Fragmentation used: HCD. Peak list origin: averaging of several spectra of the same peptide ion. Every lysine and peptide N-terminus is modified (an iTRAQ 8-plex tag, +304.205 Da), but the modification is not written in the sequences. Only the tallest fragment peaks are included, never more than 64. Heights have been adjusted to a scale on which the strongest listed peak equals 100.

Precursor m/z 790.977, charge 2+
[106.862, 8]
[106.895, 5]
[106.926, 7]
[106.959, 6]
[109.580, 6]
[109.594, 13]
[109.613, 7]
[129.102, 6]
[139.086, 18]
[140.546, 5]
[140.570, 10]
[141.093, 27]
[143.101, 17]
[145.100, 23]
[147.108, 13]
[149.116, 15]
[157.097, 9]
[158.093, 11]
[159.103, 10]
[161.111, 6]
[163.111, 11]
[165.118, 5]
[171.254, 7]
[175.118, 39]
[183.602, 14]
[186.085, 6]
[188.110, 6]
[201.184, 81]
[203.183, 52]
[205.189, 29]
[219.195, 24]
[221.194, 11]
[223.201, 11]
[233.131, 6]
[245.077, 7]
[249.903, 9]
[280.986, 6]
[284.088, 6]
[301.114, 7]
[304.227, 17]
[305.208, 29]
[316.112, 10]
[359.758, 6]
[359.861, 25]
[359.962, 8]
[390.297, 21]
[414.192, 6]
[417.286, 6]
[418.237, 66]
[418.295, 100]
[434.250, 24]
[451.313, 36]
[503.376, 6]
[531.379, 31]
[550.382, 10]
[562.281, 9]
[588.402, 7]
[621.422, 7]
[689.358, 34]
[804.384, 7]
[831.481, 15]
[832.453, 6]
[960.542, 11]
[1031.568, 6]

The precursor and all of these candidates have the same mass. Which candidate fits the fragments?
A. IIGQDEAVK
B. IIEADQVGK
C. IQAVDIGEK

It's A: IIGQDEAVK. Matched fragment ions of the b and y series: 9 for A, 3 for B and 3 for C.

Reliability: 99%
Assignments:
451.31 → y1 +K
550.38 → y2 +V
621.42 → y3 +A
418.30 → b1 +I
531.38 → b2 +I
588.40 → b3 +G
831.48 → b5 +QD
960.54 → b6 +E
1031.57 → b7 +A
390.30 → a1
503.38 → a2
301.11 → int GQD
316.11 → int DEA
414.19 → int IGQD
305.21 → intact tag